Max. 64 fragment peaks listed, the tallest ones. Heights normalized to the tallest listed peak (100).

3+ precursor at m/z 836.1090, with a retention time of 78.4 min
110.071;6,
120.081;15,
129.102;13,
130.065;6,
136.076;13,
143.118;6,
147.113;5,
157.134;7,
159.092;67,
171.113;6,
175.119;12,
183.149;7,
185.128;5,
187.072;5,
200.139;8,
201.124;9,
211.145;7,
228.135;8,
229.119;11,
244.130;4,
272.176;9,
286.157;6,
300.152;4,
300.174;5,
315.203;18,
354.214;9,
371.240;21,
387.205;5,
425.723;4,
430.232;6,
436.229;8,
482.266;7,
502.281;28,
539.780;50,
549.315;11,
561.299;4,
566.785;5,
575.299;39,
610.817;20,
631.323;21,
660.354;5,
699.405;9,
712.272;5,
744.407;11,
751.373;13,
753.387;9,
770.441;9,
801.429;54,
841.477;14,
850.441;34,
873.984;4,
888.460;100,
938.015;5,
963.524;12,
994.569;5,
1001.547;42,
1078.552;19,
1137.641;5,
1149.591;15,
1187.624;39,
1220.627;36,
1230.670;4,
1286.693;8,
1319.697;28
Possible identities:
1) NIAHISDVIDAAVWLSGIEMPVR	99%
Calculated monoisotopic mass: 2505.3050 Da
Annotated peaks:
110.071;6 imm(H),
120.081;15 ?,
129.102;13 ?,
130.065;6 ?,
136.076;13 ?,
143.118;6 AV-CO internal,
147.113;5 ?,
157.134;7 IA-CO internal,
159.092;67 imm(W),
171.113;6 AV internal,
175.119;12 y1,
183.149;7 ?,
185.128;5 IA internal,
187.072;5 DA internal,
200.139;8 a2,
201.124;9 IS internal,
211.145;7 ?,
228.135;8 b2,
229.119;11 ID internal,
244.130;4 ?,
272.176;9 ?,
286.157;6 VW internal,
300.152;4 ?,
300.174;5 ?,
315.203;18 ?,
354.214;9 y3-NH3,
371.240;21 y3,
387.205;5 WLS internal,
425.723;4 b8++,
430.232;6 ?,
436.229;8 b4,
482.266;7 b9++,
502.281;28 y4,
539.780;50 b10++,
549.315;11 b5,
561.299;4 ?,
566.785;5 b11-NH3++,
575.299;39 b11++,
610.817;20 b12++,
631.323;21 y5,
660.354;5 b13++,
699.405;9 ?,
712.272;5 ?,
744.407;11 y6,
751.373;13 b7,
753.387;9 b14++,
770.441;9 ?,
801.429;54 y7,
841.477;14 ?,
850.441;34 b8,
873.984;4 ?,
888.460;100 y8,
938.015;5 ?,
963.524;12 b9,
994.569;5 ?,
1001.547;42 y9,
1078.552;19 b10,
1137.641;5 ?,
1149.591;15 b11,
1187.624;39 y10,
1220.627;36 b12,
1230.670;4 ?,
1286.693;8 y11,
1319.697;28 b13

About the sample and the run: The peptides result from digestion with trypsin. Note that the data were acquired on Orbitrap Exploris 480 with HCD fragmentation.